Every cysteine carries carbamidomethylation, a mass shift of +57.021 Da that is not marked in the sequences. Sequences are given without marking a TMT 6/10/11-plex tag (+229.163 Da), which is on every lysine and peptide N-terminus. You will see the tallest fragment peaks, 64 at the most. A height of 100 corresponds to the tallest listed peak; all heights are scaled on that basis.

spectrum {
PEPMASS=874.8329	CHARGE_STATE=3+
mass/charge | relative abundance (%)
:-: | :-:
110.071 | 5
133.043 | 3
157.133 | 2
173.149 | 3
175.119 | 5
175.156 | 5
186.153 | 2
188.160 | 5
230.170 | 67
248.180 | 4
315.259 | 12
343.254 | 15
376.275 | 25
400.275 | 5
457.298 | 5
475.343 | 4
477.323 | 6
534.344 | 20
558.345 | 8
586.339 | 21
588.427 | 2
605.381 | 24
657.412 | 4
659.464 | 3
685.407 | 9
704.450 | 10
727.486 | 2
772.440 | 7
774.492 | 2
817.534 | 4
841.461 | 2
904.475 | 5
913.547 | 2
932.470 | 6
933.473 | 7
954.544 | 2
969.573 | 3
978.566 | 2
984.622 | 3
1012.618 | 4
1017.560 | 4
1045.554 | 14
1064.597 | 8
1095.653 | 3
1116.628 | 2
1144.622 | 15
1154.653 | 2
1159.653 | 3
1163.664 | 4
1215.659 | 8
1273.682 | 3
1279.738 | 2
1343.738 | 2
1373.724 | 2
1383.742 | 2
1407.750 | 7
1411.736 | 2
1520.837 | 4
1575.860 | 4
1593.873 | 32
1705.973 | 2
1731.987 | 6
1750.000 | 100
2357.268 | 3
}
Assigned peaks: 376.275 (y1); 475.343 (y2); 588.427 (y3); 659.464 (y4); 774.492 (y5); 913.547 (b4-CH4SO); 1012.618 (b5-CH4SO); 1159.653 (b6-CH4SO); 1343.738 (b8-CH4SO); 230.170 (intact tag)
Likeliest peptide: M[+15.9949]NKEVM[+15.9949]PSIQSLDALVK
P(correct): 90%
Modifications: oxidation on M1 and oxidation on M6
Calculated mass: 2621.4741 Da
Mass error: +1.1 ppm
Intensity explained: 20%
Bond coverage: 5 of 16
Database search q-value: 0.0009
Protein: Gastrokine-1 (GKN1, Q9NS71)
Precursor neutral mass: 2621.477 Da
Stretches of unproven order: M1-L12

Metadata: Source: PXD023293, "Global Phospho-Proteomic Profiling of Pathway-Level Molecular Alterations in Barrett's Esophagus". Derived from Homo sapiens. The sample: material: esophageal biopsy; multiplexed: Barrett's esophagus, paired adjacent normal and non-Barrett's control biopsies. Protease used: trypsin. Source instrument: Q Exactive HF-X. The peak lists were processed by MaxQuant, which moves fragments of known charge to their 1+ m/z.